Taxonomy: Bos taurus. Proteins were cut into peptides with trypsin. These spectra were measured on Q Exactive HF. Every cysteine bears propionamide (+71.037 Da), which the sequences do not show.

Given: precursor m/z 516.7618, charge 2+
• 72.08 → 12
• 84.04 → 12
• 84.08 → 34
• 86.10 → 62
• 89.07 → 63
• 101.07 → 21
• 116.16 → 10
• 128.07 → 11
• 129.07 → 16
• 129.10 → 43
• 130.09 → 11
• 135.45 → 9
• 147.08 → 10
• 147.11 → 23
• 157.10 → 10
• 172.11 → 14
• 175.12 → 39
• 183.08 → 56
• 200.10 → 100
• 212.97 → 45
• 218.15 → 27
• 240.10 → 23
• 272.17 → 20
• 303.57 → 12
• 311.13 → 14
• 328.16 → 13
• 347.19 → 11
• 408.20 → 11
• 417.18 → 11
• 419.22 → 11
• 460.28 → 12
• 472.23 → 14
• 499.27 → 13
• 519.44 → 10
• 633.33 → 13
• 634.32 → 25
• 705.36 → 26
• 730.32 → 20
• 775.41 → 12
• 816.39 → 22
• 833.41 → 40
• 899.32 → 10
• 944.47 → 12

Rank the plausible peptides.
AQQACIEAK (prob. 99%)

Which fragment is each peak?
imm E-H2O (84.04), imm K-NH3 (84.08), imm L/I (86.10), imm Q (101.07), y1-H2O (129.10), y1-NH3 (130.09), y1 (147.11), a2 (172.11), b2-NH3 (183.08), b2 (200.10), y2 (218.15), b3-NH3 (311.13), b3 (328.16), y3 (347.19), y7-H2O^2+ (408.20), int. CIE (417.18), y4 (460.28), y8-H2O^2+ (472.23), y5 (634.32), y6 (705.36), y7-NH3 (816.39), y7 (833.41)

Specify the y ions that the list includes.
y1, y2, y3, y4, y5, y6 and y7.

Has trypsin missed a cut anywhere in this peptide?
No missed sites.

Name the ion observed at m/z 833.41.
Ion: y7. m/z: 833.41. Corresponds to the last 7 residues (QACIEAK), charge 1+.

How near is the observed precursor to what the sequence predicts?
Referenced to the computed m/z of 516.7608, the error is +2.0 ppm.